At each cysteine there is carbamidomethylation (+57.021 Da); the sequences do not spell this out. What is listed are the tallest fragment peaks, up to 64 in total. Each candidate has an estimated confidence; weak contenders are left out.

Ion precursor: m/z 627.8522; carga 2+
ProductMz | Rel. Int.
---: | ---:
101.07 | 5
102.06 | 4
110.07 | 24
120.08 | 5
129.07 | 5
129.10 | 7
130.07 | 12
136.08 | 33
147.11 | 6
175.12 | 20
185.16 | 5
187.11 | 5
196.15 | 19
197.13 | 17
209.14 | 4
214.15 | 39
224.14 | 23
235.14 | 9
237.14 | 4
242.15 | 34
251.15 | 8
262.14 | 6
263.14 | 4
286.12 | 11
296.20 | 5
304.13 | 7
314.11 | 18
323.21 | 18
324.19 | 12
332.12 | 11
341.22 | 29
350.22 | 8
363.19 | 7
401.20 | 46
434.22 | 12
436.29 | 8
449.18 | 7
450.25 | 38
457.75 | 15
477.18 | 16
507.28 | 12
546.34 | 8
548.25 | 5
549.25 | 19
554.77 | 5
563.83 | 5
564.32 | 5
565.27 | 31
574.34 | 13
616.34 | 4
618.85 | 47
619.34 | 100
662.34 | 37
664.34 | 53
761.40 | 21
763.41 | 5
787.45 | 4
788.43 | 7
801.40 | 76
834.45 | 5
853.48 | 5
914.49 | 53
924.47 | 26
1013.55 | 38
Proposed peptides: {"QLVLHVDFQR": "99%"}
Mods: none
Calculated mass: 1253.6881 Da
Error: +1.4 ppm
Backbone bonds with an ion: 7 of 9
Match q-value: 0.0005
Protein match: Large ribosomal subunit protein bL25 (rplY, Q2T1B8)
Neutral mass: 1253.690 Da
Ion assignments:
101.07  a(1)
110.07  H immonium
120.08  F immonium
175.12  y(1)
209.14  int HV-28
214.15  a(2)
224.14  b(2)-18
237.14  int HV
242.15  b(2)
251.15  int LH
323.21  b(3)-18
324.19  b(3)-17
341.22  b(3)
350.22  int VLH
401.20  y(6)^2
436.29  b(4)-18
450.25  y(3)
457.75  y(7)^2
507.28  y(8)^2
548.25  y(4)-17
565.27  y(4)
574.34  b(5)-17
618.85  precursor-18^2
619.34  precursor-17^2
664.34  y(5)
787.45  b(7)-18
788.43  b(7)-17
801.40  y(6)
914.49  y(7)
1013.55  y(8)

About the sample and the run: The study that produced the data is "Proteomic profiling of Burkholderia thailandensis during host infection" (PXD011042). The study covers Homo sapiens and Burkholderia thailandensis. Conditions of this sample: extract: total lysate (input); fraction: gel band 9. Proteolysis: trypsin. Measured on Q Exactive.